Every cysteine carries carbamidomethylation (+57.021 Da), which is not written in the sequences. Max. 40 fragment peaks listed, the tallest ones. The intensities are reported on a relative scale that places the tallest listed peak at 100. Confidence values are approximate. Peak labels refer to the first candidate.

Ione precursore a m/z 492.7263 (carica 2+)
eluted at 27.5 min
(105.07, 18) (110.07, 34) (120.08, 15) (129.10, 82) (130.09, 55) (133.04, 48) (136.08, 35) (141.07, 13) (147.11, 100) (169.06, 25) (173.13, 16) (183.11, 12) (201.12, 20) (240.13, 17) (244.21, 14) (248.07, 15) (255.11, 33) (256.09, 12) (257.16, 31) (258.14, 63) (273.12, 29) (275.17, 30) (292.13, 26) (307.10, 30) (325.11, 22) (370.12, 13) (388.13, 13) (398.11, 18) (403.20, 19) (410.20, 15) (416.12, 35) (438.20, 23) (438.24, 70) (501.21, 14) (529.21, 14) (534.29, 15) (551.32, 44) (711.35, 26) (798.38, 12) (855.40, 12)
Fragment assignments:
y1: 147.11
y1-H2O: 129.10
y3: 438.24
y2-NH3: 258.14
y1-NH3: 130.09
immonium C(cam): 133.04
y4: 551.32
immonium Y: 136.08
b4-H2O: 416.12
y2-H2O: 257.16
y2: 275.17
int. YQ: 292.13
y5: 711.35
b2-H2O: 169.06
int. SC: 248.07
y4-NH3: 534.29
b5-H2O: 529.21
b3-H2O: 256.09
y7: 855.40
y6: 798.38
Putative peptide: EGSCLYQK [99%]
Modifications: only the fixed ones; Chemical formula: C41H65N11O15S; Calculated monoisotopic mass: 983.4382 Da; Cleavages seen: 7 of 7; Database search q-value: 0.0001; Protein: Uncharacterized protein (EHI_161040, C4M2S1); Organism: Entamoeba histolytica; Precursor neutral mass: 983.438 Da

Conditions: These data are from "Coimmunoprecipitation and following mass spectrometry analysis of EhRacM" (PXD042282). The sample material stems from Entamoeba histolytica HM-1:IMSS. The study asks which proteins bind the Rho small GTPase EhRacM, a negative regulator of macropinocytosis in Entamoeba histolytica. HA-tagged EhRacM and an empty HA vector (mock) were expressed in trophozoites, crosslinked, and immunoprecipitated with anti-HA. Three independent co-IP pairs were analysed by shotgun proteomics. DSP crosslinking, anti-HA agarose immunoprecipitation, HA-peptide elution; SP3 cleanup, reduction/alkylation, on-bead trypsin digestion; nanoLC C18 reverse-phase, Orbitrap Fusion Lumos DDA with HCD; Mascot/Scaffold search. The sample: strain: HM-1:IMSS; material: trophozoites; genotype: HA-EhRacM overexpression; treatment: DSP crosslinking; medium: BIS medium; extract: anti-HA co-immunoprecipitation eluate. Enzyme: trypsin. These spectra were measured on Orbitrap Fusion Lumos.